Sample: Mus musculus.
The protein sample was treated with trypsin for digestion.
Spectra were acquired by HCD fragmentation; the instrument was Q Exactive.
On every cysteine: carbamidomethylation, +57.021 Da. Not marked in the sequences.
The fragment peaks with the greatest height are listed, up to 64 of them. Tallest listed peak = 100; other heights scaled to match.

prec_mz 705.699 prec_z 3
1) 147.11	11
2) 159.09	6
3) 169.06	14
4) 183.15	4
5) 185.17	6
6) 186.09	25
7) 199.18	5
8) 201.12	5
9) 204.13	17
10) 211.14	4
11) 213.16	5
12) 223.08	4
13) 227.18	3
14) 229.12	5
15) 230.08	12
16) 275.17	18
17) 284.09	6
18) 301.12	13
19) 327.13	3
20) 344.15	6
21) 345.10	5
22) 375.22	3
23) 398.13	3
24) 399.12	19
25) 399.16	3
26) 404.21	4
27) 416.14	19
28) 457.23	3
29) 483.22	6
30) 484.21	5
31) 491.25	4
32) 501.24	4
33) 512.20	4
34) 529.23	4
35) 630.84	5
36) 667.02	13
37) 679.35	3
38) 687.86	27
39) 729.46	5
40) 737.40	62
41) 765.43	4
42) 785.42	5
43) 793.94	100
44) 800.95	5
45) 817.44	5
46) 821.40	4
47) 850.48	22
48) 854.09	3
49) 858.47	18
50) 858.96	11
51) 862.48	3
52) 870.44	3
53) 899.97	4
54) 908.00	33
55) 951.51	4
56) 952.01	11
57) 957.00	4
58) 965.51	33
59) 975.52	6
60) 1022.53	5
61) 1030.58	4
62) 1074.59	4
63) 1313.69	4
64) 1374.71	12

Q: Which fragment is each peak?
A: 147.11 is y1, 204.13 is y2, 275.17 is y3, 404.21 is y4, 491.25 is y5, 975.52 is y9, 1074.59 is y10, 630.84 is y11^2, 1374.71 is y12, 687.86 is y12^2, 737.40 is y13^2, 793.94 is y14^2, 850.48 is y15^2, 908.00 is y16^2, 965.51 is y17^2, 1022.53 is y18^2, 186.09 is b2, 301.12 is b3, 416.14 is b4, 529.23 is b5, 679.35 is y12-17^2, 785.42 is y14-17^2, 957.00 is y17-17^2, 169.06 is b2-17, 284.09 is b3-17, 398.13 is b4-18, 399.12 is b4-17, 512.20 is b5-17, 185.17 is int(IV-28), 199.18 is int(II-28), 201.12 is int(LS), 213.16 is int(IV), 227.18 is int(II), 229.12 is int(DI), 230.08 is int(ND), 344.15 is int(DDI), 345.10 is int(NDD), 457.23 is int(DDII), 159.09 is imm W

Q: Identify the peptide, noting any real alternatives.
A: ANDDIIVNWVNRTLSEAGK
How sure: almost certain, 99%

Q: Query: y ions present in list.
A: y1, y2, y3, y4, y5, y9, y10, y11, y12, y13, y14, y15, y16, y17 and y18.

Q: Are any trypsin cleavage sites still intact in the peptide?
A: Missed cleavage count: 1; located after R12.

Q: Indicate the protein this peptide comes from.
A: Plastin-3 (Pls3, Q99K51), residues 519 to 537.